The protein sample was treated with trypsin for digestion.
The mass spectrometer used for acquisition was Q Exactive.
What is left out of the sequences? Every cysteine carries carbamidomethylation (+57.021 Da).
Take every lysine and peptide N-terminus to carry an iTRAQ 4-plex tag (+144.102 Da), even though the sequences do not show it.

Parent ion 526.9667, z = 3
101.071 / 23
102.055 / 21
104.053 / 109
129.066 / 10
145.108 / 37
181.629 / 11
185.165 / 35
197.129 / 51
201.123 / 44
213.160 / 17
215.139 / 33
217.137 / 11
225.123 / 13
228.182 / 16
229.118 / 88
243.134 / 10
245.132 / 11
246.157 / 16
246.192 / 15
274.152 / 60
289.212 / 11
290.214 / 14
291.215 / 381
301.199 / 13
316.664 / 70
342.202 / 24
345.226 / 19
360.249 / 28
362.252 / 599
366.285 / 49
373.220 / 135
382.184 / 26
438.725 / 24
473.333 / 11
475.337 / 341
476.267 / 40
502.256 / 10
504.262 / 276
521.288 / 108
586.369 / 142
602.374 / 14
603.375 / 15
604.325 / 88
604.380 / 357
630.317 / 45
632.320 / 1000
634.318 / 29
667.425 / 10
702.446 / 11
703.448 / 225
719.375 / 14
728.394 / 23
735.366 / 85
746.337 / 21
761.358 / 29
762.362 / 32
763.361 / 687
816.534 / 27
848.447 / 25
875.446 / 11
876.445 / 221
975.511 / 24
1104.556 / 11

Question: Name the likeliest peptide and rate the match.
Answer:
1. EVMQMLVELAK 0.99

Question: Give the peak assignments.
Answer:
| m/z | ion |
|---|---|
| 101.071 | immonium Q |
| 102.055 | immonium E |
| 104.053 | immonium M |
| 145.108 | tag ion |
| 181.629 | y2++ |
| 185.165 | LV-CO internal |
| 201.123 | VE-CO internal |
| 213.160 | LV internal |
| 215.139 | EL-CO internal |
| 217.137 | ML-CO internal |
| 225.123 | EL-H2O internal |
| 229.118 | VE internal |
| 243.134 | EL internal |
| 245.132 | ML internal |
| 246.157 | a1 |
| 274.152 | b1 |
| 291.215 | y1 |
| 342.202 | LVE internal |
| 345.226 | a2 |
| 362.252 | y2 |
| 373.220 | b2 |
| 475.337 | y3 |
| 476.267 | a3 |
| 504.262 | b3 |
| 521.288 | prec-NH3+++ |
| 586.369 | y4-H2O |
| 604.325 | a4 |
| 604.380 | y4 |
| 632.320 | b4 |
| 703.448 | y5 |
| 735.366 | a5 |
| 746.337 | b5-NH3 |
| 763.361 | b5 |
| 816.534 | y6 |
| 848.447 | a6 |
| 876.445 | b6 |
| 975.511 | b7 |
| 1104.556 | b8 |

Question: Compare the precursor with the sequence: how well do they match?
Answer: The m/z calculates to 526.9661, so the error is +1.1 ppm.

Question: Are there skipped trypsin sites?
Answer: No, none.

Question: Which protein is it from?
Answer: Glucose-6-phosphate isomerase (Gpi, P06745), residues 63 to 73; number of other genes with the same peptide: 1.